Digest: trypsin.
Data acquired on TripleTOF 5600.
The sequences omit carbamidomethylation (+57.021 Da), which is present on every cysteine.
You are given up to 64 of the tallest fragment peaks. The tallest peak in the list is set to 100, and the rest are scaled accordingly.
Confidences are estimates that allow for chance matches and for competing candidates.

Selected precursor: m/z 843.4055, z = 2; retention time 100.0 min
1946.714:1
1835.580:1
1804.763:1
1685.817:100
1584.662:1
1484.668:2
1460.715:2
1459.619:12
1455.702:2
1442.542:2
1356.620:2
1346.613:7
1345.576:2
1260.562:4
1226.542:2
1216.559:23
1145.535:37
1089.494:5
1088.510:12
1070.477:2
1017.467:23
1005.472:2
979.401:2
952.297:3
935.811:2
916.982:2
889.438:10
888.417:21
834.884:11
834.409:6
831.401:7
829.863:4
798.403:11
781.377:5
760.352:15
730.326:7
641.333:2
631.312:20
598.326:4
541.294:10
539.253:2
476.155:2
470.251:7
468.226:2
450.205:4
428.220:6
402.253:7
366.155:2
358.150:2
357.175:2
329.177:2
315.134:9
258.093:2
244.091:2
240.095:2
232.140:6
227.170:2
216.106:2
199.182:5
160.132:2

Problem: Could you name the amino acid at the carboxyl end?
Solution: Arginine, i.e. R.

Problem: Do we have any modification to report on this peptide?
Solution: None.

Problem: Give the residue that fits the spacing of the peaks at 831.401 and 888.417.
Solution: The gap comes to 57.016. The residue that fits is glycine (G), residue mass 57.021.

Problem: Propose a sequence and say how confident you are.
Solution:
1. LINEAGAEGAEGGDAVGR: 99%

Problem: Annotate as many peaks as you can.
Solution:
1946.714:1 none
1835.580:1 none
1804.763:1 none
1685.817:100 prec
1584.662:1 none
1484.668:2 none
1460.715:2 none
1459.619:12 y16
1455.702:2 none
1442.542:2 none
1356.620:2 none
1346.613:7 none
1345.576:2 y15
1260.562:4 none
1226.542:2 none
1216.559:23 y14
1145.535:37 y13
1089.494:5 none
1088.510:12 y12
1070.477:2 y12-H2O
1017.467:23 y11
1005.472:2 none
979.401:2 none
952.297:3 none
935.811:2 none
916.982:2 none
889.438:10 none
888.417:21 y10
834.884:11 prec-NH3^2+
834.409:6 prec-H2O^2+
831.401:7 y9
829.863:4 none
798.403:11 b8
781.377:5 b8-NH3
760.352:15 y8
730.326:7 y16^2+
641.333:2 none
631.312:20 y7
598.326:4 b6
541.294:10 b5
539.253:2 none
476.155:2 none
470.251:7 none
468.226:2 none
450.205:4 none
428.220:6 none
402.253:7 y4
366.155:2 none
358.150:2 none
357.175:2 internal-INE
329.177:2 none
315.134:9 none
258.093:2 none
244.091:2 none
240.095:2 none
232.140:6 y2
227.170:2 none
216.106:2 none
199.182:5 a2
160.132:2 none

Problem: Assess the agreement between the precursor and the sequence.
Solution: A theoretical m/z of 843.4081 puts the error at -3.1 ppm.